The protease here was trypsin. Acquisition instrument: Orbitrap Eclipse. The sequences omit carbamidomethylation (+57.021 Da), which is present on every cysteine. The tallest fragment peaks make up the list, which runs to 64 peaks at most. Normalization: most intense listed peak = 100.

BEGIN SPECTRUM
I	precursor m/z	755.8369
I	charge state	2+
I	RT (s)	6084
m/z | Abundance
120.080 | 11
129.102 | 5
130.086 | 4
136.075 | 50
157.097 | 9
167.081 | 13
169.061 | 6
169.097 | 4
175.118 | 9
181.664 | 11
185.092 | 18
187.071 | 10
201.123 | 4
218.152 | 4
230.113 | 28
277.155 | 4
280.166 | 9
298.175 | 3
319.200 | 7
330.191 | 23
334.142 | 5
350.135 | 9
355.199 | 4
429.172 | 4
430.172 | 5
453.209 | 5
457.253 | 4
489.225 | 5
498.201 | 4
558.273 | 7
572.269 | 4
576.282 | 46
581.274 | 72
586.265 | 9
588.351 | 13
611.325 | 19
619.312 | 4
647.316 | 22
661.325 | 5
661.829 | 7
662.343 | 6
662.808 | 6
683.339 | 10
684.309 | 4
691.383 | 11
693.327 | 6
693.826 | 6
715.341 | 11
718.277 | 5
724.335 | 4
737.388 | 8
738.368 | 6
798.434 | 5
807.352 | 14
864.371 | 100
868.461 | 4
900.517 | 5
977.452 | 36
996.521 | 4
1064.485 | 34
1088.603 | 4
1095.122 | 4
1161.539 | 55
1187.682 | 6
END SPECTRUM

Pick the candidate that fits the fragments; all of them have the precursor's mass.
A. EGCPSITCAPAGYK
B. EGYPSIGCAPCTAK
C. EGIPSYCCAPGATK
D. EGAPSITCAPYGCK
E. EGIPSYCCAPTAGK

Answer: B

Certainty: almost certain, 99%
Labelled peaks: 218.152 (y2), 319.200 (y3), 576.282 (y5), 807.352 (y7), 977.452 (y9), 489.225 (y9++), 1064.485 (y10), 1161.539 (y11), 581.274 (y11++), 662.808 (y12++), 187.071 (b2), 350.135 (b3), 647.316 (b6), 864.371 (b8), 129.102 (y1-H2O), 130.086 (y1-NH3), 201.123 (y2-NH3), 558.273 (y5-H2O), 572.269 (y11-H2O++), 169.061 (b2-H2O), 429.172 (b4-H2O), 619.312 (a6), 157.097 (PS-CO internal), 167.081 (PS-H2O internal), 169.097 (AP internal), 185.092 (PS internal), 280.166 (PSI-H2O internal), 298.175 (PSI internal), 355.199 (PSIG internal), 586.265 (PSIGCA internal), 136.075 (immonium Y)